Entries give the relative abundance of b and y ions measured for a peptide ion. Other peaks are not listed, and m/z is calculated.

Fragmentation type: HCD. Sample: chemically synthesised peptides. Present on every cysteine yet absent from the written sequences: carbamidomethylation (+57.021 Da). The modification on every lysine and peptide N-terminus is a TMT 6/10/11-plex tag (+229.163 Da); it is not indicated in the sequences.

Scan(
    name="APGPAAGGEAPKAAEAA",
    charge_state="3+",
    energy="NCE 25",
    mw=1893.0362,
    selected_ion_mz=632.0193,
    msms={161.092: (14, "y2"), 290.135: (4, "y3"), 301.207: (19, "b1"), 432.209: (4, "y5"), 443.763: (38, "y7++"), 479.282: (20, "y8++"), 572.314: (4, "y10++"), 600.825: (4, "y11++"), 623.371: (48, "b5"), 636.343: (3, "y12++"), 694.409: (54, "b6"), 731.925: (22, "b12++"), 751.430: (25, "b7"), 767.443: (18, "b13++"), 789.467: (3, "y6"), 802.962: (23, "b14++"), 808.451: (11, "b8"), 867.483: (25, "b15++"), 886.520: (100, "y7"), 937.494: (23, "b9"), 957.557: (16, "y8"), 1008.531: (23, "b10"), 1086.599: (3, "y9"), 1143.621: (3, "y10"), 1200.642: (4, "y11")}
)

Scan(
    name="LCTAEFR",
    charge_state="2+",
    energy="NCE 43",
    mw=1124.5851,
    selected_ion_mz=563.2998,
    msms={175.119: (63, "y1"), 322.187: (100, "y2"), 343.254: (25, "b1"), 451.230: (3, "y3"), 503.285: (22, "b2"), 522.267: (5, "y4"), 604.333: (31, "b3"), 623.315: (6, "y5"), 675.370: (27, "b4"), 783.345: (12, "y6"), 804.412: (25, "b5")}
)

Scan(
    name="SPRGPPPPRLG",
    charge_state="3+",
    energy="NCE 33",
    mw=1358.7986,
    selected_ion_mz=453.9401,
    msms={189.123: (17, "y2"), 285.682: (75, "b3++"), 314.192: (55, "b4++"), 317.202: (20, "b1"), 318.695: (11, "y6++"), 362.719: (45, "b5++"), 367.221: (19, "y7++"), 411.245: (24, "b6++"), 442.277: (13, "y4"), 459.772: (19, "b7++"), 508.298: (10, "b8++"), 522.309: (22, "y10++"), 539.330: (71, "y5"), 636.383: (100, "y6"), 733.436: (42, "y7"), 790.457: (47, "y8")}
)